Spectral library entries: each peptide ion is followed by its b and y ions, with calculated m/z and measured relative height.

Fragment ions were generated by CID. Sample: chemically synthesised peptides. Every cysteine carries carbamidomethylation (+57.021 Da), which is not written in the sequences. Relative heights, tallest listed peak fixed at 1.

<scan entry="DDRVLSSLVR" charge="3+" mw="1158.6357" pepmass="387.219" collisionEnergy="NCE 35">
<mz>137.597 175.119 194.085 194.139 231.061 237.655 243.619 274.187 281.171 300.161 337.713 343.677 387.162 387.193 387.248 387.271 443.735 465.298 474.303 486.231 522.812 561.336 599.315 674.420 686.347 773.379 773.488 886.463</mz>
<int>0.006 0.842 0.039 0.039 0.047 0.203 0.043 0.660 0.616 1.000 0.117 0.525 0.049 0.049 0.049 0.049 0.375 0.061 0.483 0.926 0.015 0.943 0.690 0.020 0.140 0.033 0.033 0.003</int>
<assignment>"y(2)++" "y(1)" "b(3)++" "y(3)++" "b(2)" "y(4)++" "b(4)++" "y(2)" "y(5)++" "b(5)++" "y(6)++" "b(6)++" "b(3)" "b(7)++" "y(7)++" "y(3)" "b(8)++" "y(8)++" "y(4)" "b(4)" "y(9)++" "y(5)" "b(5)" "y(6)" "b(6)" "b(7)" "y(7)" "b(8)"</assignment>
</scan>

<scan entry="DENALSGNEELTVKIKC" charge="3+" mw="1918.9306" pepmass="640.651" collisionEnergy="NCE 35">
<mz>179.048 245.077 307.143 324.199 359.120 420.228 430.157 431.265 495.786 543.241 548.323 560.308 617.329 630.273 645.840 647.391 687.294 689.356 745.898 748.439 750.862 781.416 801.337 807.404 838.438 861.523 871.452 930.380 990.565 1059.422 1119.608 1172.507 1273.554 1500.718 1613.802</mz>
<int>0.003 0.072 0.018 0.013 0.070 0.017 0.207 0.057 0.053 0.187 0.067 0.049 0.085 0.093 0.041 0.019 0.020 0.824 1.000 0.092 0.040 0.304 0.020 0.032 0.631 0.045 0.114 0.018 0.013 0.004 0.002 0.002 0.001 0.001 0.001</int>
<assignment>"y(1)" "b(2)" "y(2)" "y(5)++" "b(3)" "y(3)" "b(4)" "y(7)++" "y(8)++" "b(5)" "y(4)" "y(9)++" "y(10)++" "b(6)" "y(11)++" "y(5)" "b(7)" "y(12)++" "y(13)++" "y(6)" "b(14)++" "y(14)++" "b(8)" "b(15)++" "y(15)++" "y(7)" "b(16)++" "b(9)" "y(8)" "b(10)" "y(9)" "b(11)" "b(12)" "b(14)" "b(15)"</assignment>
</scan>

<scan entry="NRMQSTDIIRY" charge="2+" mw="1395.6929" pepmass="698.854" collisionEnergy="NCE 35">
<mz>271.151 309.145 338.182 340.192 390.716 402.192 417.182 434.232 451.266 498.261 530.250 530.266 564.350 608.317 617.282 679.377 718.330 780.425 833.357 867.457 946.441 995.516 1059.525 1126.556 1215.626</mz>
<int>0.039 0.003 0.018 0.006 0.002 0.028 0.014 0.020 0.051 0.017 0.055 0.055 0.733 0.427 1.000 0.040 0.014 0.032 0.637 0.070 0.135 0.046 0.081 0.108 0.015</int>
<assignment>"b(2)" "b(5)++" "y(2)" "y(5)++" "y(6)++" "b(3)" "b(7)++" "y(7)++" "y(3)" "y(8)++" "b(4)" "b(9)++" "y(4)" "b(10)++" "b(5)" "y(5)" "b(6)" "y(6)" "b(7)" "y(7)" "b(8)" "y(8)" "b(9)" "y(9)" "b(10)"</assignment>
</scan>

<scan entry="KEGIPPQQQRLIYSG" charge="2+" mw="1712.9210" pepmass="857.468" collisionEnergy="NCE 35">
<mz>258.145 315.166 326.135 428.250 439.219 525.303 546.793 552.303 581.820 595.320 622.356 638.362 643.846 694.904 700.388 708.404 728.899 750.414 776.436 793.420 819.952 836.462 878.473 964.521 1006.532 1092.580 1162.633 1189.632 1275.717 1286.685 1388.801 1399.769 1456.791 1551.864 1585.833</mz>
<int>0.051 0.005 0.032 0.124 0.022 0.056 0.028 0.014 0.042 0.031 0.013 0.084 0.526 0.213 0.014 0.050 0.026 0.017 0.188 0.073 0.166 0.030 0.012 0.032 0.035 0.011 0.012 0.097 0.006 1.000 0.009 0.009 0.048 0.001 0.013</int>
<assignment>"b(2)" "b(3)" "y(3)" "b(4)" "y(4)" "b(5)" "y(9)++" "y(5)" "b(10)++" "y(10)++" "b(6)" "b(11)++" "y(11)++" "b(12)++" "y(12)++" "y(6)" "y(13)++" "b(7)" "b(13)++" "y(14)++" "b(14)++" "y(7)" "b(8)" "y(8)" "b(9)" "y(9)" "b(10)" "y(10)" "b(11)" "y(11)" "b(12)" "y(12)" "y(13)" "b(13)" "y(14)"</assignment>
</scan>

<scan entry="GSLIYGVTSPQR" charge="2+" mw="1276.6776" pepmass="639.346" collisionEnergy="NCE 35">
<mz>258.145 303.178 344.193 371.229 400.230 454.235 487.262 510.777 534.292 567.319 588.310 591.314 610.835 687.378 690.382 744.400 791.430 878.462 907.463 975.515 1020.547 1103.573 1133.631 1220.663</mz>
<int>0.079 0.015 0.010 0.188 0.566 0.023 1.000 0.091 0.324 0.067 0.681 0.085 0.009 0.189 0.407 0.870 0.725 0.312 0.911 0.014 0.082 0.051 0.003 0.001</int>
<assignment>"b(3)" "y(2)" "y(6)++" "b(4)" "y(3)" "y(8)++" "y(4)" "y(9)++" "b(5)" "y(10)++" "y(5)" "b(6)" "y(11)++" "y(6)" "b(7)" "y(7)" "b(8)" "b(9)" "y(8)" "b(10)" "y(9)" "b(11)" "y(10)" "y(11)"</assignment>
</scan>

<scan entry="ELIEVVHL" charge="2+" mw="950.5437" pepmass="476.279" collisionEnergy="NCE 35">
<mz>132.102 234.152 243.134 269.161 298.674 355.216 356.218 368.229 410.732 411.758 467.298 485.261 584.329 596.340 683.397 709.424 820.456 822.508</mz>
<int>0.001 0.001 0.226 0.155 0.004 0.281 0.020 0.423 0.024 0.005 1.000 0.005 0.012 0.492 0.012 0.145 0.010 0.001</int>
<assignment>"y(1)" "y(4)++" "b(2)" "y(2)" "y(5)++" "y(6)++" "b(3)" "y(3)" "b(7)++" "y(7)++" "y(4)" "b(4)" "b(5)" "y(5)" "b(6)" "y(6)" "b(7)" "y(7)"</assignment>
</scan>

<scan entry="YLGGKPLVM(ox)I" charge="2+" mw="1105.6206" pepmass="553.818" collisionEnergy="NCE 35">
<mz>260.150 277.155 279.137 334.176 365.218 378.206 387.233 391.198 414.753 415.744 472.286 488.270 491.290 519.293 588.343 616.345 716.438 729.429 773.459 828.498 830.480 943.565 975.533</mz>
<int>0.002 0.343 0.120 0.021 0.003 0.029 0.001 0.013 0.005 0.005 0.027 0.494 0.004 0.097 0.095 0.003 0.017 0.047 0.039 0.209 1.000 0.018 0.059</int>
<assignment>"b(5)++" "b(2)" "y(2)" "b(3)" "b(7)++" "y(3)" "y(7)++" "b(4)" "b(8)++" "y(8)++" "y(9)++" "b(9)++" "y(4)" "b(5)" "y(5)" "b(6)" "y(6)" "b(7)" "y(7)" "b(8)" "y(8)" "y(9)" "b(9)"</assignment>
</scan>

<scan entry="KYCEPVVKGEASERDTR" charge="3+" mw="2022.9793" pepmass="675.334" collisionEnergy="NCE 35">
<mz>196.100 274.151 276.167 291.123 292.166 382.188 389.184 391.194 417.707 452.196 482.228 510.739 531.276 547.295 574.786 581.239 624.321 631.316 676.337 678.292 722.381 739.353 763.369 777.360 786.902 817.404 834.406 866.918 874.917 925.441 948.449 963.449 1004.523 1020.470 1061.545 1148.565 1190.587 1348.657 1443.755 1477.699</mz>
<int>0.001 0.010 0.250 0.001 0.007 0.007 0.004 0.005 0.016 0.007 0.012 0.009 0.005 0.014 0.018 0.021 0.014 0.015 0.001 0.001 0.119 0.005 0.010 0.026 0.027 0.014 0.009 0.153 1.000 0.014 0.308 0.005 0.008 0.003 0.007 0.003 0.006 0.001 0.001 0.003</int>
<assignment>"y(3)++" "y(4)++" "y(2)" "b(4)++" "b(2)" "y(6)++" "b(6)++" "y(3)" "y(7)++" "b(3)" "y(8)++" "y(9)++" "b(9)++" "y(4)" "y(10)++" "b(4)" "y(11)++" "b(11)++" "y(5)" "b(5)" "y(13)++" "b(13)++" "y(6)" "b(6)" "y(14)++" "b(14)++" "y(7)" "y(15)++" "b(15)++" "b(16)++" "y(16)++" "y(8)" "b(8)" "y(9)" "b(9)" "y(10)" "b(10)" "b(12)" "y(13)" "b(13)"</assignment>
</scan>

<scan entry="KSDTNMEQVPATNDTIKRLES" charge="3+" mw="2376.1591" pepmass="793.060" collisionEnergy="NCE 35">
<mz>235.092 316.690 331.161 339.150 348.177 373.232 403.671 423.756 432.209 467.700 481.269 504.278 517.235 538.291 546.252 588.815 601.280 624.333 632.373 672.859 677.292 722.394 745.457 766.338 786.423 806.335 816.862 846.504 850.944 873.404 916.465 934.393 937.452 961.531 973.486 1015.502 1024.010 1033.462 1072.044 1075.574 1081.523 1125.039 1130.515 1136.566 1176.622 1201.552 1247.659 1302.599 1344.712 1416.642 1443.780 1531.669 1571.839 1632.717 1700.881 1745.801</mz>
<int>0.001 0.006 0.042 0.012 0.008 0.010 0.013 0.081 0.017 0.044 0.039 0.102 0.033 0.041 0.072 0.106 0.023 0.043 0.148 1.000 0.093 0.151 0.072 0.066 0.001 0.085 0.019 0.111 0.142 0.012 0.132 0.209 0.015 0.083 0.107 0.147 0.214 0.513 0.027 0.109 0.167 0.550 0.012 0.012 0.074 0.042 0.049 0.014 0.339 0.005 0.012 0.023 0.005 0.004 0.001 0.005</int>
<assignment>"y(2)" "y(5)++" "b(3)" "b(6)++" "y(3)" "y(6)++" "b(7)++" "y(7)++" "b(4)" "b(8)++" "y(8)++" "y(4)" "b(9)++" "y(9)++" "b(5)" "y(10)++" "b(11)++" "y(11)++" "y(5)" "y(12)++" "b(6)" "y(13)++" "y(6)" "b(14)++" "y(14)++" "b(7)" "b(15)++" "y(7)" "y(15)++" "b(16)++" "y(16)++" "b(8)" "b(17)++" "y(8)" "y(17)++" "b(18)++" "y(18)++" "b(9)" "b(19)++" "y(9)" "y(19)++" "y(20)++" "b(10)" "b(20)++" "y(10)" "b(11)" "y(11)" "b(12)" "y(12)" "b(13)" "y(13)" "b(14)" "y(14)" "b(15)" "y(15)" "b(16)"</assignment>
</scan>